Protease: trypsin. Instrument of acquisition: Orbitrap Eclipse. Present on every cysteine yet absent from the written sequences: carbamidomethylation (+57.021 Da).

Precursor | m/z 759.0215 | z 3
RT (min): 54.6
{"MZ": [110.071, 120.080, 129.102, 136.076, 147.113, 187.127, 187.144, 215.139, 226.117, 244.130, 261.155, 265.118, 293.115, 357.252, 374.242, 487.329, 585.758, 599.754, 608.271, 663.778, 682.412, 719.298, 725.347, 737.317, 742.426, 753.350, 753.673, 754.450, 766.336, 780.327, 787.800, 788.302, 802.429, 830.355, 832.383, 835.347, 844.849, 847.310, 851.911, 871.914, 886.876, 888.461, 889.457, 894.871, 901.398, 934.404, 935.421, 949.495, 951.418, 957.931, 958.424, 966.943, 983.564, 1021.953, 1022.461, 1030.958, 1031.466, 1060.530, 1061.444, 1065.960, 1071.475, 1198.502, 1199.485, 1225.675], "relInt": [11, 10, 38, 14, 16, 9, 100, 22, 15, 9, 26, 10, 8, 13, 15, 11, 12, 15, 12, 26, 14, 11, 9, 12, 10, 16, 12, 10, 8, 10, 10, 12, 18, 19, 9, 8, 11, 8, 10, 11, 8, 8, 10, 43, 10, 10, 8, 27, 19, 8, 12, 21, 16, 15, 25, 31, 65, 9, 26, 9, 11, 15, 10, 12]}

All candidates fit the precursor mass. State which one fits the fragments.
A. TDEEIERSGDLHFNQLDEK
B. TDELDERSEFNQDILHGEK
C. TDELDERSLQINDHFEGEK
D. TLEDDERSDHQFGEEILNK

D, TLEDDERSDHQFGEEILNK. b and y ion matches: 1 for A, 1 for B, 1 for C and 16 for D.

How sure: 99%
Peaks accounted for: imm. H at 110.071, imm. F at 120.080, y1-H2O at 129.102, y1 at 147.113, a2 at 187.144, b2 at 215.139, y2-NH3 at 244.130, y2 at 261.155, y3 at 374.242, y4 at 487.329, b10 2+ at 599.754, b11 2+ at 663.778, b12 2+ at 737.317, precursor-NH3 3+ at 753.350, y7 at 802.429, b14 2+ at 830.355, b15 2+ at 894.871, y8 at 949.495, b16 2+ at 951.418, y16-NH3 2+ at 957.931, y17-H2O 2+ at 1021.953, y17-NH3 2+ at 1022.461, y17 2+ at 1030.958, y17 2+ isotope at 1031.466, y9-NH3 at 1060.530, b9 at 1061.444, b10 at 1198.502